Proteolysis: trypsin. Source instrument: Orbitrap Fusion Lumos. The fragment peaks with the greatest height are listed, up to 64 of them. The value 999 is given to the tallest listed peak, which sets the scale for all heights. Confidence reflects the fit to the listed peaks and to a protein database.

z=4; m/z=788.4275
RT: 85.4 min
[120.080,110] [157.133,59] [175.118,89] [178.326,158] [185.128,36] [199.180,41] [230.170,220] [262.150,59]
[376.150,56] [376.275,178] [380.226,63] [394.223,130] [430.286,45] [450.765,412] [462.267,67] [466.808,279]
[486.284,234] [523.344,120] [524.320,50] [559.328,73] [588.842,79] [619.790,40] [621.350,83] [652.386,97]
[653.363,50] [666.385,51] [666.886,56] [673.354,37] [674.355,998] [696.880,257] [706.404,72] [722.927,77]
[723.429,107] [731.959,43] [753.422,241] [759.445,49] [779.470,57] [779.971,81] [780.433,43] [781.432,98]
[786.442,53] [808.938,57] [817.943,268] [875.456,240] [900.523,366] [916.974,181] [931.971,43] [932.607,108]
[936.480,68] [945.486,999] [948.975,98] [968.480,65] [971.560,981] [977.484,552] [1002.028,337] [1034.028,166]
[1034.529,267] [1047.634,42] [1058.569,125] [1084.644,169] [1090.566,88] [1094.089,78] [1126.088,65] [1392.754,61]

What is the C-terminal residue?
The residue is arginine (R).

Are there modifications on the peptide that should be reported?
Yes, it carries a TMT 6/10/11-plex tag on the N-terminus, deamidation on Q3, oxidation on M11 and a TMT 6/10/11-plex tag on K19.

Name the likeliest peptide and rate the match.
[+229.1629]-SLQ[+0.9840]DIIAILGM[+15.9949]DELSEEDK[+229.1629]LTVSR
Est. probability: 0.99
Other contenders: n/a

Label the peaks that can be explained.
157.133 -> int(IA-CO), 175.118 -> y1, 185.128 -> int(IA), 230.170 -> cleaved tag, 262.150 -> y2, 430.286 -> b2, 462.267 -> y4, 466.808 -> y6++, 524.320 -> y7++, 559.328 -> b3, 588.842 -> y8++, 653.363 -> y9++, 674.355 -> b4, 696.880 -> y10++, 753.422 -> y11++, 808.938 -> y12-H2O++, 817.943 -> y12++, 875.456 -> y13++, 900.523 -> b6, 916.974 -> y14-CH4SO++, 932.607 -> y6, 945.486 -> y15-CH4SO++, 948.975 -> y14++, 968.480 -> y15-H2O++, 971.560 -> b7, 977.484 -> y15++, 1002.028 -> y16-CH4SO++, 1034.028 -> y16++, 1034.529 -> y16++ isotope, 1047.634 -> y7, 1058.569 -> y17-CH4SO++, 1084.644 -> b8, 1090.566 -> y17++, 1094.089 -> y18-CH4SO++, 1126.088 -> y18++, 1392.754 -> y10

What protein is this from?
ATP synthase F(1) complex catalytic subunit beta, mitochondrial (Atp5f1b, P56480), residues 433 to 456.

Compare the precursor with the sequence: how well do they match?
Against the calculated m/z of 788.4269, the error is +0.8 ppm.

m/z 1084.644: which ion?
At m/z 1084.644: b8, corresponding to the first 8 residues (SLQDIIAI), charge 1+.

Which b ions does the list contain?
b2, b3, b4, b6, b7 and b8.